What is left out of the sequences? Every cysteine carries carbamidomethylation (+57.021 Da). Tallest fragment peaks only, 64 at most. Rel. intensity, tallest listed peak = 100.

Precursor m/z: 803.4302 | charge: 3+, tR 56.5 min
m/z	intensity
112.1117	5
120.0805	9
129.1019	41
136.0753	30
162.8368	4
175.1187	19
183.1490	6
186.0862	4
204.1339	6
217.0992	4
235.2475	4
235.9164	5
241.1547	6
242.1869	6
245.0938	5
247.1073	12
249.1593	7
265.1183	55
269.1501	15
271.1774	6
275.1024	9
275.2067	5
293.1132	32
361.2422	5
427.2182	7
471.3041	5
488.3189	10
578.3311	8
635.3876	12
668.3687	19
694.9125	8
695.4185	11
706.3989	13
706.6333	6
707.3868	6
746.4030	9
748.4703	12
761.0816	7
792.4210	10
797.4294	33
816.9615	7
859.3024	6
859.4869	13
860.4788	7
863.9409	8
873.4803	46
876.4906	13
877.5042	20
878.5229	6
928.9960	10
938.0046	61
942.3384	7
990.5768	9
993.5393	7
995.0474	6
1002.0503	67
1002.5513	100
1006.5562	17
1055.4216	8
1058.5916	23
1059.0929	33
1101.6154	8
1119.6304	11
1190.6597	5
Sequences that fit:
#1 EYIKENQDRILEELFSLIR (confidence 0.99)
Modifications: none
Elemental formula: C108H174N28O34
Matched intensity: 67%
Cleavages seen: 11 of 18
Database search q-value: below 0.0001
Measured neutral mass: 2407.269 Da
Peak assignments:
112.1117	5	unknown
120.0805	9	F immonium
129.1019	41	unknown
136.0753	30	Y immonium
162.8368	4	unknown
175.1187	19	y(1)
183.1490	6	unknown
186.0862	4	unknown
204.1339	6	unknown
217.0992	4	unknown
235.2475	4	unknown
235.9164	5	unknown
241.1547	6	unknown
242.1869	6	internal-IK
245.0938	5	unknown
247.1073	12	unknown
249.1593	7	unknown
265.1183	55	a(2)
269.1501	15	unknown
271.1774	6	y(2)-NH3
275.1024	9	b(2)-H2O
275.2067	5	unknown
293.1132	32	b(2)
361.2422	5	unknown
427.2182	7	unknown
471.3041	5	unknown
488.3189	10	y(4)
578.3311	8	unknown
635.3876	12	y(5)
668.3687	19	y(16)+++
694.9125	8	y(11)++
695.4185	11	y(11)++ M+1
706.3989	13	unknown
706.6333	6	unknown
707.3868	6	unknown
746.4030	9	unknown
748.4703	12	y(6)
761.0816	7	unknown
792.4210	10	unknown
797.4294	33	parent-H2O+++
816.9615	7	unknown
859.3024	6	unknown
859.4869	13	unknown
860.4788	7	y(7)-NH3
863.9409	8	unknown
873.4803	46	y(14)++
876.4906	13	unknown
877.5042	20	unknown
878.5229	6	unknown
928.9960	10	y(15)-H2O++
938.0046	61	y(15)++
942.3384	7	unknown
990.5768	9	unknown
993.5393	7	y(16)-NH3++
995.0474	6	unknown
1002.0503	67	y(16)++
1002.5513	100	y(16)++ M+1
1006.5562	17	y(8)
1055.4216	8	unknown
1058.5916	23	y(17)++
1059.0929	33	y(17)++ M+1
1101.6154	8	unknown
1119.6304	11	y(9)
1190.6597	5	unknown

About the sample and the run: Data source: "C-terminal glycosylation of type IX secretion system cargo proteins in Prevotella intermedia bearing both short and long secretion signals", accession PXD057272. The sample material stems from Prevotella intermedia ATCC 25611 = DSM 20706. Sample conditions: strain: ATCC 25611; medium: brain-heart infusion and tryptic soy broth with hemin, vitamin K and cysteine; time: 24 h growth. Digestion enzyme: trypsin. The mass spectrometer was Orbitrap Fusion Lumos.